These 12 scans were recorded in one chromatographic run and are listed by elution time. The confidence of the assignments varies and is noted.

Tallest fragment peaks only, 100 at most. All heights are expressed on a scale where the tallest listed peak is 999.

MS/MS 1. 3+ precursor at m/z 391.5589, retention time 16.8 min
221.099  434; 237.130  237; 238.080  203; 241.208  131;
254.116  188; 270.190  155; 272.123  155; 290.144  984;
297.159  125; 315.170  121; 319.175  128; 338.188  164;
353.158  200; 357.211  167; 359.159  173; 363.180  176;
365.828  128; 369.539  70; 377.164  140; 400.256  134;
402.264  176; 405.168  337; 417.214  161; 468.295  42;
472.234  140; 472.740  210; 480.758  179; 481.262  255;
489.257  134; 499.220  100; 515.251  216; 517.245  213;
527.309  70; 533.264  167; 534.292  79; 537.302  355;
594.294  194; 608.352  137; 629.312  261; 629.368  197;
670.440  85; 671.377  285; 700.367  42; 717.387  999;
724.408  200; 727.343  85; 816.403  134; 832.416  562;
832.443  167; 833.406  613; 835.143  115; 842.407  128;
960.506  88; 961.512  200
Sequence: VLKDALKDDR 99%
Calculated mass: 1171.6561 Da
Share of listed intensity explained: 39%
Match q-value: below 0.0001
Protein match: Ribonuclease E (rne, A0A0H3CAR6)
Neutral mass: 1171.655 Da
Peak assignments: 290.144 y2 | 405.168 y3 | 533.264 y4 | 717.387 y6 | 832.416 y7 | 960.506 y8 | 480.758 y8²⁺ | 537.302 y9²⁺ | 527.309 b5 | 515.251 y4-H2O | 629.312 y5-NH3 | 315.170 y5-NH3²⁺ | 700.367 y6-NH3 | 357.211 int(LKD)

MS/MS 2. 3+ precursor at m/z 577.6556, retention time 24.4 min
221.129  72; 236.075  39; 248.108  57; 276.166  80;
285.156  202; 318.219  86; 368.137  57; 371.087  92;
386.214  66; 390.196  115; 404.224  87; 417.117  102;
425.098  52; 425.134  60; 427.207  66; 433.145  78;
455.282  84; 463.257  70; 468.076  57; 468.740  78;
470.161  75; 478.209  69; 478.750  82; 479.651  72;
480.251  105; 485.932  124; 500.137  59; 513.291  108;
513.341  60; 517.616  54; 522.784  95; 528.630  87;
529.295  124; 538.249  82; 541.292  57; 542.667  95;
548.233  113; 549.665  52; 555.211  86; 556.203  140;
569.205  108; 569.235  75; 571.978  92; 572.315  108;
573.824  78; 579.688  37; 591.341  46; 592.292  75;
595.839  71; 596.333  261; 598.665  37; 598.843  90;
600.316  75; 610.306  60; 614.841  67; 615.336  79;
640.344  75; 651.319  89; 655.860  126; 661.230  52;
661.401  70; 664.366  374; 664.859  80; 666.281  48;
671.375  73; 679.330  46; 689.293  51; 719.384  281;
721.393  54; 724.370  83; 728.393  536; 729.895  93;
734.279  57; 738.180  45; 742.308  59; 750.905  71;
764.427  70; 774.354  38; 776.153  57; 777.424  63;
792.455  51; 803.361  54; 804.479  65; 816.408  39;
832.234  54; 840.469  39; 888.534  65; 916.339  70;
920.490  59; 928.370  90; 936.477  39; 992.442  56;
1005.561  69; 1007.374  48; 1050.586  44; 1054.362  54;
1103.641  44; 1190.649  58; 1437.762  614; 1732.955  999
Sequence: FKQHPTVRPHLEGGK 99%
Calculated mass: 1729.9376 Da
Share of listed intensity explained: 34%
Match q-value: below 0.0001
Protein match: Electron transfer flavoprotein-ubiquinone oxidoreductase (fzeA, A0A0H3C7Z9)
Neutral mass: 1729.945 Da
Peak assignments: 390.196 y4 | 640.344 y6 | 1190.649 y11 | 595.839 y11²⁺ | 664.366 y12²⁺ | 728.393 y13²⁺ | 485.932 y13³⁺ | 792.455 y14²⁺ | 528.630 y14³⁺ | 276.166 b2 | 404.224 b3 | 541.292 b4 | 614.841 b10²⁺ | 671.375 b11²⁺ | 764.427 b13²⁺ | 719.384 y7-H2O | 655.860 y12-NH3²⁺ | 1437.762 y13-H2O | 386.214 b3-H2O | 513.291 a4 | 571.978 parent-NH3³⁺ | 572.315 parent-NH3³⁺+i

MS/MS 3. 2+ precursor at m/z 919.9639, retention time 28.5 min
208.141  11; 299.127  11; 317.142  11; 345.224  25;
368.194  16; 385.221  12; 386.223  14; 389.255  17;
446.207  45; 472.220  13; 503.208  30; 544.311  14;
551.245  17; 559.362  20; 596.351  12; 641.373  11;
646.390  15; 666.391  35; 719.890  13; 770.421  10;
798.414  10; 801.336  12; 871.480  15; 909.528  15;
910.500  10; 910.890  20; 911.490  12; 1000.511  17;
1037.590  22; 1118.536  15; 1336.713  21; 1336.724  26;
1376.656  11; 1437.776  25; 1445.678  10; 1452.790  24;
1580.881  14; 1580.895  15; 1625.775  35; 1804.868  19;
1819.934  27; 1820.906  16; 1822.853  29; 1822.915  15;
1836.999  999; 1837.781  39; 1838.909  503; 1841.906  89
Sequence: DQSATPAMQGGHVTLVAR 90%
Calculated mass: 1837.9105 Da
Share of listed intensity explained: 28%
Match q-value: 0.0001
Protein match: AraC-family transcriptional regulator (CCNA_02486, A0A0H3CAM3)
Neutral mass: 1837.913 Da
Peak assignments: 345.224 y3 | 559.362 y5 | 909.528 y9 | 1037.590 y10 | 1336.713 y13 | 1437.776 y14 | 798.414 y16²⁺ | 503.208 b5 | 1838.909 parent
Probably co-isolated: SQTFSTADDNQSAVTIR, charge 2, m/z 920.93; its peaks: 551.245 b5 | 646.390 y6 | 1118.536 y10 | 1625.775 y15

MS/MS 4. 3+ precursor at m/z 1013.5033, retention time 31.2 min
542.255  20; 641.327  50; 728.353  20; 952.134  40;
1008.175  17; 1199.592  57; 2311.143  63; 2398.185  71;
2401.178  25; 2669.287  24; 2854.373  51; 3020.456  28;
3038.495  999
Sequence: AIGQGDVSPVAGASAAVHGAPTDRTDEAYVR 60% or none of these 40%
Neutral mass: 3037.488 Da
Peak assignments: 2311.143 y23 | 2398.185 y24 | 1199.592 y24²⁺ | 2669.287 y27 | 2854.373 y29 | 952.134 y29³⁺ | 542.255 b6 | 641.327 b7 | 728.353 b8 | 3038.495 parent

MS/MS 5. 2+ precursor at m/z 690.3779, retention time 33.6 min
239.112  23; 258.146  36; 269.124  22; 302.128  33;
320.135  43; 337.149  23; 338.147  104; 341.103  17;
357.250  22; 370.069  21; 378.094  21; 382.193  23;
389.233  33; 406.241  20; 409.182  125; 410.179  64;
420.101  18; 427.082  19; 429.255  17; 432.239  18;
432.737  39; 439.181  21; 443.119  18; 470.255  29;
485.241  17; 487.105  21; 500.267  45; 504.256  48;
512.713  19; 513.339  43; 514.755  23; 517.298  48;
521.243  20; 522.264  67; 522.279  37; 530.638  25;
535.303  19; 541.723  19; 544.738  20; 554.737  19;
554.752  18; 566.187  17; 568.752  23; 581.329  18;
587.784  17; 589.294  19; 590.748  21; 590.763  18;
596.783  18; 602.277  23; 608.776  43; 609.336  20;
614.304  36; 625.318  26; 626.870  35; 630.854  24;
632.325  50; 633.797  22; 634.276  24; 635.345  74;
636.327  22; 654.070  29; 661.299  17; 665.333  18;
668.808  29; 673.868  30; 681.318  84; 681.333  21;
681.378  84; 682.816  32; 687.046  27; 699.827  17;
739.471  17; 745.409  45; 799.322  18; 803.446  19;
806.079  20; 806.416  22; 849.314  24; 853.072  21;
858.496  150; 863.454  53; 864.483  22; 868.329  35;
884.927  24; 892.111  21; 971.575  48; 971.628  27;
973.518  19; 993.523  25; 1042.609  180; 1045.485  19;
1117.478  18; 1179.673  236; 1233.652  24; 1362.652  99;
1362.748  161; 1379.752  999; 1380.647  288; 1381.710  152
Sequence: EAHAILLDQIEK 99%
Calculated mass: 1378.7456 Da
Share of listed intensity explained: 51%
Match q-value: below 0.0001
Protein match: Cyclic-di-GMP phosphodiesterase, flagellum assembly factor TipF (tipF, A0A0H3C7P6)
Neutral mass: 1378.741 Da
Peak assignments: 389.233 y3 | 517.298 y4 | 632.325 y5 | 745.409 y6 | 858.496 y7 | 971.575 y8 | 1042.609 y9 | 1179.673 y10 | 338.147 b3 | 409.182 b4 | 522.264 b5 | 635.345 b6 | 863.454 b8 | 432.239 b8²⁺ | 1233.652 b11 | 258.146 y2-H2O | 500.267 y4-NH3 | 614.304 y5-H2O | 581.329 y10-H2O²⁺ | 320.135 b3-H2O | 504.256 b5-H2O | 973.518 b9-H2O | 681.378 parent-H2O²⁺ | 1379.752 parent

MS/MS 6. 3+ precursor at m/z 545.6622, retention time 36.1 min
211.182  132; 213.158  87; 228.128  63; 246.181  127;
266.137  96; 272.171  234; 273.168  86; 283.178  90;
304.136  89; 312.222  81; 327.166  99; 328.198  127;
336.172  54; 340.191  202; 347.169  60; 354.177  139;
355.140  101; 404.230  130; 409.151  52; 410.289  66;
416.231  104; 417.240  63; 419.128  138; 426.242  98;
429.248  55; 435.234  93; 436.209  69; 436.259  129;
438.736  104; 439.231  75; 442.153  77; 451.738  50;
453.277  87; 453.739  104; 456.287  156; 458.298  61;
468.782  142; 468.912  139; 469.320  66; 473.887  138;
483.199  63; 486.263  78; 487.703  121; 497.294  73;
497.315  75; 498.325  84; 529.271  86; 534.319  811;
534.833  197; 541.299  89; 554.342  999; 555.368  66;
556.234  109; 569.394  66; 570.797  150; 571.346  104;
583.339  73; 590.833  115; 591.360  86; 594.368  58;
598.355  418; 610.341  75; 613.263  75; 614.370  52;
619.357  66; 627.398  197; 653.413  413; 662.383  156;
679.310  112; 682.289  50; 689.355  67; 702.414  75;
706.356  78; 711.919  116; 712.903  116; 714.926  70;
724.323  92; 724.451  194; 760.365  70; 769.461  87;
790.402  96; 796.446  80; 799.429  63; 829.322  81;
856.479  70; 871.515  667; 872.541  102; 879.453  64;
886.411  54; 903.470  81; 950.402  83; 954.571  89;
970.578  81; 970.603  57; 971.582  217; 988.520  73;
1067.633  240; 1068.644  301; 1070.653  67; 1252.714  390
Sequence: VLVAGGAPVFAVGPKPR 99%
Calculated mass: 1633.9668 Da
Share of listed intensity explained: 42%
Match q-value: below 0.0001
Protein match: ABC transporter ATP-binding cassette domain protein (CCNA_03389, A0A0H3CCZ3)
Neutral mass: 1633.965 Da
Peak assignments: 272.171 y2 | 554.342 y5 | 653.413 y6 | 724.451 y7 | 871.515 y8 | 436.259 y8²⁺ | 970.578 y9 | 1067.633 y10 | 534.319 y10²⁺ | 598.355 y12²⁺ | 1252.714 y13 | 662.383 y14²⁺ | 711.919 y15²⁺ | 213.158 b2 | 312.222 b3 | 497.315 b6 | 283.178 int(GPK) | 1068.644 y10+i

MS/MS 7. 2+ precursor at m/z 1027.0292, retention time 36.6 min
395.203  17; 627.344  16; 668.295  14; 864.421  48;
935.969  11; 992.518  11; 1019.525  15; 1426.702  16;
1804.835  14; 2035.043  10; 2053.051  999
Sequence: LASAVNAWTFKPVGSEGYR 90%
Calculated mass: 2052.0429 Da
Share of listed intensity explained: 96%
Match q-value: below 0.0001
Protein match: NAD(FAD)-utilizing dehydrogenase (CCNA_01545, A0A0H3C7P9)
Neutral mass: 2052.044 Da
Peak assignments: 395.203 y3 | 668.295 y6 | 864.421 y8 | 992.518 y9 | 1426.702 y12 | 627.344 b7 | 2053.051 parent

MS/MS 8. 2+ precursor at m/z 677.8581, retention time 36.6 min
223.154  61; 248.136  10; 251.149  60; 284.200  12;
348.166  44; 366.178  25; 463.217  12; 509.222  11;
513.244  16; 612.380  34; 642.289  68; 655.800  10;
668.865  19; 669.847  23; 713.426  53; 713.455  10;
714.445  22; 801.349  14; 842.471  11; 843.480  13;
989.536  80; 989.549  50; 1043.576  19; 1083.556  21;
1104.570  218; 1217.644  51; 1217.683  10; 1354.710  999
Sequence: LHDLIEMAREK 60% or none of these 40%
Neutral mass: 1353.702 Da
Peak assignments: 989.549 y8 | 1104.570 y9 | 251.149 b2 | 366.178 b3 | 348.166 b3-H2O | 223.154 a2 | 668.865 parent-H2O²⁺ | 1354.710 parent

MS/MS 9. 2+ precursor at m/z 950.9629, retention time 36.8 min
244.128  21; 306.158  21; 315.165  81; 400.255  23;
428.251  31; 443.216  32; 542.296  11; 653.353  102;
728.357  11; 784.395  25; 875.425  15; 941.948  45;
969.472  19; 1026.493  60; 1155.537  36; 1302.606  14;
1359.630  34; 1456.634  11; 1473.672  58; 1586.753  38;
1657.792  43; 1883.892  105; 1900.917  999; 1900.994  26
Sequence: SGVAINGFEGGQMPLHMR 99%
Calculated mass: 1899.9084 Da
Share of listed intensity explained: 92%
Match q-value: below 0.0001
Protein match: Large ribosomal subunit protein uL15 (rplO, B8H4F3)
Neutral mass: 1899.911 Da
Peak assignments: 306.158 y2 | 443.216 y3 | 653.353 y5 | 784.395 y6 | 969.472 y8 | 1026.493 y9 | 1155.537 y10 | 1302.606 y11 | 1359.630 y12 | 1473.672 y13 | 1586.753 y14 | 1657.792 y15 | 244.128 b3 | 315.165 b4 | 428.251 b5 | 542.296 b6 | 875.425 b9 | 1456.634 y13-NH3 | 400.255 a5 | 941.948 parent-H2O²⁺ | 1900.917 parent

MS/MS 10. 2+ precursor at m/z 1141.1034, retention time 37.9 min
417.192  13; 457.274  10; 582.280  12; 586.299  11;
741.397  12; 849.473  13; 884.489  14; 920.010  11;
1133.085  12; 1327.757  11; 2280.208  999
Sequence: VDLDAAGGAVSGGLVAGALEKPEGK 60% or none of these 40%
Neutral mass: 2280.192 Da
Peak assignments: 884.489 y20²⁺ | 920.010 y21²⁺

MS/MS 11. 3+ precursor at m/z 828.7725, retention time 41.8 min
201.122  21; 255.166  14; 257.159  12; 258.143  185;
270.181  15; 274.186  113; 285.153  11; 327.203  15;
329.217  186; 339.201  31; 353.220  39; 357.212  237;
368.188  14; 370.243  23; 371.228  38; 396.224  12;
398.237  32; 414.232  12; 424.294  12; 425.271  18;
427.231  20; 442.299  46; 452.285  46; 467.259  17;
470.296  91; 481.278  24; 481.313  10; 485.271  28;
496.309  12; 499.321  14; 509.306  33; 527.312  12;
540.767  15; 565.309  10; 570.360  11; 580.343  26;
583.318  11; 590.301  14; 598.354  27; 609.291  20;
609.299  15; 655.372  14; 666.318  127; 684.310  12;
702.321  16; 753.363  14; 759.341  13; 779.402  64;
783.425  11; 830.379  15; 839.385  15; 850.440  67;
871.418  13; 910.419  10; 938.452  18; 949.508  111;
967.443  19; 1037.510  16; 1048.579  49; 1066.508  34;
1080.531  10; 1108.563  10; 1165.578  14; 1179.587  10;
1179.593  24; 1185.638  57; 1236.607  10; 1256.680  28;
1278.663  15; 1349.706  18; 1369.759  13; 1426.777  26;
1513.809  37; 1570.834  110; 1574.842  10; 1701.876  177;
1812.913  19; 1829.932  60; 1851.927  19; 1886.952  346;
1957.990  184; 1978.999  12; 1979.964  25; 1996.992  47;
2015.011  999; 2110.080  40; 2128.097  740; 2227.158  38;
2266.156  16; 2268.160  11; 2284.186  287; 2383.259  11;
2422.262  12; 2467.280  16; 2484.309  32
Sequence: TVGVIGAGQMGSGIAHVVALGGYDVR 99%
Calculated mass: 2483.2955 Da
Share of listed intensity explained: 86%
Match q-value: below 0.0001
Protein match: 3-hydroxybutyryl-CoA dehydrogenase (CCNA_00752, A0A0H3C7Q1)
Neutral mass: 2483.296 Da
Peak assignments: 274.186 y2 | 609.299 y5 | 666.318 y6 | 779.402 y7 | 850.440 y8 | 949.508 y9 | 1048.579 y10 | 1185.638 y11 | 1256.680 y12 | 1369.759 y13 | 1426.777 y14 | 1513.809 y15 | 1570.834 y16 | 1701.876 y17 | 1829.932 y18 | 1886.952 y19 | 1957.990 y20 | 2015.011 y21 | 2128.097 y22 | 2227.158 y23 | 2284.186 y24 | 2383.259 y25 | 201.122 b2 | 258.143 b3 | 357.212 b4 | 470.296 b5 | 527.312 b6 | 598.354 b7 | 655.372 b8 | 783.425 b9 | 257.159 y2-NH3 | 1812.913 y18-NH3 | 1996.992 y21-H2O | 2110.080 y22-H2O | 2266.156 y24-H2O | 339.201 b4-H2O | 452.285 b5-H2O | 509.306 b6-H2O | 580.343 b7-H2O | 329.217 a4 | 442.299 a5 | 499.321 a6 | 570.360 a7 | 2484.309 parent | 270.181 int(GVI) | 327.203 int(GVIG)

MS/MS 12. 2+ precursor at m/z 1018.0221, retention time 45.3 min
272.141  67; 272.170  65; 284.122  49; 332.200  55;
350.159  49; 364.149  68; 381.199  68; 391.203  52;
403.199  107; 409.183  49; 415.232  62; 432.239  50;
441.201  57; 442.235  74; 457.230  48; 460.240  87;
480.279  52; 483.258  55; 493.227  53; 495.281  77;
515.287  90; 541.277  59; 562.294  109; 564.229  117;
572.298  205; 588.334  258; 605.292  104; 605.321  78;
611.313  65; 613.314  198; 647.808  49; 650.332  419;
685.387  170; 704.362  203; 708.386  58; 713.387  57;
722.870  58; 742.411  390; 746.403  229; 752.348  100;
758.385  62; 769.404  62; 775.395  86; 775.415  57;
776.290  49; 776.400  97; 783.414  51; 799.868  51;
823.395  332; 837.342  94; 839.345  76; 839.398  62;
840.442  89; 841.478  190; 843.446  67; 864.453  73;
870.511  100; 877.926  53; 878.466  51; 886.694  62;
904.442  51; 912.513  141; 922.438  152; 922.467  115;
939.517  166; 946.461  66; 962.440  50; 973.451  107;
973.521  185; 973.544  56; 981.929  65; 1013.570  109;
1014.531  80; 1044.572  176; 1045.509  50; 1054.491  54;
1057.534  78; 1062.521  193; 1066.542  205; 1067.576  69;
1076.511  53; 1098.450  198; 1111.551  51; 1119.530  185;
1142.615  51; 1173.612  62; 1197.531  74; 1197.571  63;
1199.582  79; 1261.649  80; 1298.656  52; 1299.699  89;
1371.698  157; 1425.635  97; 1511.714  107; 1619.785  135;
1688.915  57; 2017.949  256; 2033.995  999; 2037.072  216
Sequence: TAELFAAASEAGAVSAGVDVAK 90%
Calculated mass: 2034.0269 Da
Share of listed intensity explained: 17%
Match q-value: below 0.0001
Protein match: Octaprenyl diphosphate synthase (CCNA_02198, A0A0H3C986)
Neutral mass: 2034.030 Da
Peak assignments: 432.239 y4 | 588.334 y6 | 746.403 y8 | 973.521 y11 | 1044.572 y12 | 1173.612 y13 | 562.294 b5 | 704.362 b7 | 775.395 b8 | 1062.521 b11 | 1119.530 b12 | 284.122 b3-H2O | 973.451 b10-H2O

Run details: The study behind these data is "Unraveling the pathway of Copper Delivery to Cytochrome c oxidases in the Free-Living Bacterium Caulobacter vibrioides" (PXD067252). The material is from Caulobacter vibrioides NA1000. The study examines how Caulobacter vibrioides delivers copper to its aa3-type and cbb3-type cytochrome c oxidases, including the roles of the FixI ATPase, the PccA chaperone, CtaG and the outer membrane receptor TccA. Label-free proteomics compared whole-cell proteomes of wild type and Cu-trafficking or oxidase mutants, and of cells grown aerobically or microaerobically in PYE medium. Sample details: strain: NA1000; material: whole cells. Digestion protease: trypsin. The mass spectrometer was timsTOF Pro.